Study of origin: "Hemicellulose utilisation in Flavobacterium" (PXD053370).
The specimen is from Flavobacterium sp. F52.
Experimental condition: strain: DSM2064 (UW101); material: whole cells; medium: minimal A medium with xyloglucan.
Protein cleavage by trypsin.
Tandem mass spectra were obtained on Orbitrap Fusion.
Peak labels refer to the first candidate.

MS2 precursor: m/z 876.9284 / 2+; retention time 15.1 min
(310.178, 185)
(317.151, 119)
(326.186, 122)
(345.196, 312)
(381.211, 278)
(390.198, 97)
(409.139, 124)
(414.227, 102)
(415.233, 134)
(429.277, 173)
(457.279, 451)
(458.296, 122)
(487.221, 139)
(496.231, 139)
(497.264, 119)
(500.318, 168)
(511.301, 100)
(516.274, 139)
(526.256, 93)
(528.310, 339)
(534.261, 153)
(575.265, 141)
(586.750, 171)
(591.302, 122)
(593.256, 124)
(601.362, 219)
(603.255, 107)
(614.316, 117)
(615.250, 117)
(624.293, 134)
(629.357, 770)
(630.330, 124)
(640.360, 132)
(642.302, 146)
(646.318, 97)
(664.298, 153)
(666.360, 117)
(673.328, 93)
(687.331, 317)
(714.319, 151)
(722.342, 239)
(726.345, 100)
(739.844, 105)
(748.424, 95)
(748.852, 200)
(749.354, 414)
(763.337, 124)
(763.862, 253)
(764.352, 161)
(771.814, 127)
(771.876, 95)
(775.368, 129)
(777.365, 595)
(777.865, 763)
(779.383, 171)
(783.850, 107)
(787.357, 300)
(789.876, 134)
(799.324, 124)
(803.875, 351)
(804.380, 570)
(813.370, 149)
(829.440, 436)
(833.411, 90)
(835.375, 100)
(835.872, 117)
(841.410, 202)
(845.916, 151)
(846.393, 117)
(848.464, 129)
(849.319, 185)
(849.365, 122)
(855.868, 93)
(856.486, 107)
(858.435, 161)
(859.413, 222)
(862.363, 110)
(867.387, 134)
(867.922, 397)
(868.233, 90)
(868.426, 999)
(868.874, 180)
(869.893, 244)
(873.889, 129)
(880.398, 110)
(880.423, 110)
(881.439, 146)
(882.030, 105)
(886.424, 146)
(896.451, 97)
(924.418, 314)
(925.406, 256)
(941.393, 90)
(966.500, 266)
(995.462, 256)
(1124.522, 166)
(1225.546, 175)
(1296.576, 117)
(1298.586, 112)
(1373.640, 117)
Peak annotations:
868.426  parent-17(2+)
629.357  b7
777.865  y14(2+)+i
777.365  y14(2+)
804.380  b15(2+)+i
457.279  b5
829.440  b9
867.922  parent-18(2+)
803.875  b15(2+)
528.310  b6
924.418  y7
787.357  y6
381.211  y3
966.500  b10
995.462  y8
722.342  b14(2+)
601.362  a7
841.410  y15(2+)
748.852  y13(2+)
310.178  y2
1225.546  y10
500.318  a6
496.231  y4
415.233  b9(2+)
624.293  y5
326.186  b4-18
1296.576  y11
739.844  y13-18(2+)
Best match: AKGSIATEAHYQDAYK (high)
Formula: C77H117N21O26 | Theoretical neutral mass: 1751.8479 Da | Mass error: -3.2 ppm | Neutral mass: 1751.842 Da | Residues the ladder does not order: S4-I5